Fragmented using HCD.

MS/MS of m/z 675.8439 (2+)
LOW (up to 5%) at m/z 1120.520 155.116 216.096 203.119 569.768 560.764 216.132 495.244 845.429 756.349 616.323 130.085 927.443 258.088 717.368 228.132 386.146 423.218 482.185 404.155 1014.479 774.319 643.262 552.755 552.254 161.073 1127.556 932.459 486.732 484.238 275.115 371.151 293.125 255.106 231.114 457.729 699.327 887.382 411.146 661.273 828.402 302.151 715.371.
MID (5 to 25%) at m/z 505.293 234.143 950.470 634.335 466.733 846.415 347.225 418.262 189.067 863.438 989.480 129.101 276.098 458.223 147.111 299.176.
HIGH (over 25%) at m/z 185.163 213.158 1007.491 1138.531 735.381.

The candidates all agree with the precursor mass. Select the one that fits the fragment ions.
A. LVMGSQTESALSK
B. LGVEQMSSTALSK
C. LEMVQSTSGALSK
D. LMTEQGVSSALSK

LVMGSQTESALSK (A). Compare the matched b and y ions: 13 for A, 4 for B, 4 for C and 6 for D.

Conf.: high
Peak labels: 129.101 y1-H2O; 130.085 y1-NH3; 147.111 y1; 161.073 internal MG-CO; 185.163 a2; 189.067 internal MG; 203.119 internal VM-CO; 213.158 b2; 216.096 internal SQ; 216.132 y2-H2O; 231.114 internal VM; 234.143 y2; 258.088 internal MGS-H2O; 276.098 internal MGS; 347.225 y3; 404.155 internal MGSQ; 418.262 y4; 423.218 y8-H2O++; 466.733 y9-H2O++; 495.244 y10-H2O++; 505.293 y5; 560.764 y11-H2O++; 569.768 y11++; 616.323 y6-H2O; 634.335 y6; 717.368 y7-H2O; 735.381 y7; 845.429 y8-H2O; 846.415 y8-NH3; 863.438 y8; 932.459 y9-H2O; 950.470 y9; 989.480 y10-H2O; 1007.491 y10; 1120.520 y11-H2O; 1138.531 y11